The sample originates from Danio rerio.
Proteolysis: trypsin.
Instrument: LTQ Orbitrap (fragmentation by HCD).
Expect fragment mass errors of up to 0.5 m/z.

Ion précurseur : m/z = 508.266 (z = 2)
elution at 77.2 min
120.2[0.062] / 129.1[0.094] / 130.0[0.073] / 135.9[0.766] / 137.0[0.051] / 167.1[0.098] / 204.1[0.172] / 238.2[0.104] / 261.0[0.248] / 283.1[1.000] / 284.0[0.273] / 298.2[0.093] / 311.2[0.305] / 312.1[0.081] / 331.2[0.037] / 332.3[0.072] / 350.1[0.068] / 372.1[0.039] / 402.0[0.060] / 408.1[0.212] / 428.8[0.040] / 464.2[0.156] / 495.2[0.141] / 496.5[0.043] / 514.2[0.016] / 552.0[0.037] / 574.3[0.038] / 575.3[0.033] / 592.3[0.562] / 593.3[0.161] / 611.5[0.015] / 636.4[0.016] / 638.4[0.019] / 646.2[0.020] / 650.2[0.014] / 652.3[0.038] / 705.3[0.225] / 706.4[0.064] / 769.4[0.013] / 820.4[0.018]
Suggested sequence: YFIPSFGGK - 0.99
Elemental formula: C51H70N10O12; Matched intensity: 59%; Cleavages seen: 6 of 8; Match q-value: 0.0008; Precursor neutral mass: 1014.517 Da; Order not shown by the fragments: Y1-F2, G8-K9
Fragment annotation: y2 = 204.1; y3 = 261.0; y4 = 408.1; y5 = 495.2; y6 = 592.3; y7 = 705.3; b2 = 311.2; y1-H2O = 129.1; y6-H2O = 574.3; a2 = 283.1; immonium F = 120.2; y6 13C = 593.3; y7 13C = 706.4